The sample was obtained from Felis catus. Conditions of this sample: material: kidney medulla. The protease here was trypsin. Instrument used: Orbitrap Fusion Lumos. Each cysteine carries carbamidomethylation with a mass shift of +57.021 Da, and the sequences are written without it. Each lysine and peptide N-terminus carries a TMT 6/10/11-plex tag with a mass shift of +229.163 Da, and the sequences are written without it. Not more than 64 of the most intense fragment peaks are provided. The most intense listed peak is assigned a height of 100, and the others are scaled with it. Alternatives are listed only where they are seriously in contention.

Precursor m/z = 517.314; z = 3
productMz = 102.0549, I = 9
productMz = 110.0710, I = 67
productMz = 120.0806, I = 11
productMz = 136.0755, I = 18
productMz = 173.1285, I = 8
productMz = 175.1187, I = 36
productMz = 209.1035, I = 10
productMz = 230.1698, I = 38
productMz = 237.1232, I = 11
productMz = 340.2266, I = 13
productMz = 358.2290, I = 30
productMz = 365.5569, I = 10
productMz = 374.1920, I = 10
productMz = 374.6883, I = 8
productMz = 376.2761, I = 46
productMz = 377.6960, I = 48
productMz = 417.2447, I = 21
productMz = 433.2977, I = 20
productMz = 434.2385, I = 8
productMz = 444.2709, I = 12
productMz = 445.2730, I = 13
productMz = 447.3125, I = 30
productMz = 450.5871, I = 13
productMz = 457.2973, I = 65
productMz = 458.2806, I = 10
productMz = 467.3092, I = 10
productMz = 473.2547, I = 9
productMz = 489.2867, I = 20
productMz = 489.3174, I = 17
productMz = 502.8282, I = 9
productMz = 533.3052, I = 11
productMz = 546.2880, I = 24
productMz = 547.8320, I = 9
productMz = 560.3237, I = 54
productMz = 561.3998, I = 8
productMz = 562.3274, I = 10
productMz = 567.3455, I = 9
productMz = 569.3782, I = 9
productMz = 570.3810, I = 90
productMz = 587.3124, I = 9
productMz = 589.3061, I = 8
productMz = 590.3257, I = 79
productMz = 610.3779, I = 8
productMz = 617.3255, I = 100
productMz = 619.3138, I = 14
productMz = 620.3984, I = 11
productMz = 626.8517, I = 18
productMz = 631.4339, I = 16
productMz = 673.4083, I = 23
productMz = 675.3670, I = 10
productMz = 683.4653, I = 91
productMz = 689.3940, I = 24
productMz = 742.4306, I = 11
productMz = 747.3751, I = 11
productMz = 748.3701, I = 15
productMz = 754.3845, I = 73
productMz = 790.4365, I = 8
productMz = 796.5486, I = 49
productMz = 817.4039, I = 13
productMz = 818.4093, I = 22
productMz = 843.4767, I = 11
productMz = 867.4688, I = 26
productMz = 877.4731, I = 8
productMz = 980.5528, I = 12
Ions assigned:
175.12: y1 +R
417.24: y3 +LE
546.29: y4 +E
617.33: y5 +A
754.38: y6 +H
377.70: y6++
867.47: y7 +L
434.24: y7++
980.55: y8 +L
358.23: b1 +Q
457.30: b2 +V
570.38: b3 +I
683.47: b4 +L
796.55: b5 +L
467.31: b6++ +H
502.83: b7++ +A
567.35: b8++ +E
209.10: internal HA
102.05: imm E
110.07: imm H
230.17: tag ion
Interpretation: QVILLHAELER
ID confidence: 0.99
Molecular formula: C67[13C]4H121N18[15N]O19; Calculated mass: 1548.9191 Da; Matched intensity: 54%; Cleavages seen: 9 of 10; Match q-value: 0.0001; From protein: Dephospho-CoA kinase domain containing (DCAKD, A0ABI7WYV4); Protein positions: 188-198; Species: Felis catus; Observed mass: 1548.920 Da; Residues whose order the peaks leave open: L9-E10
Probably mixed in: TSAALSTVGSAISR (3+), giving b3 489.29, y5 533.31, b4 560.32, y6 590.33, b5 673.41, y7 689.39, y8 790.44, y9 877.47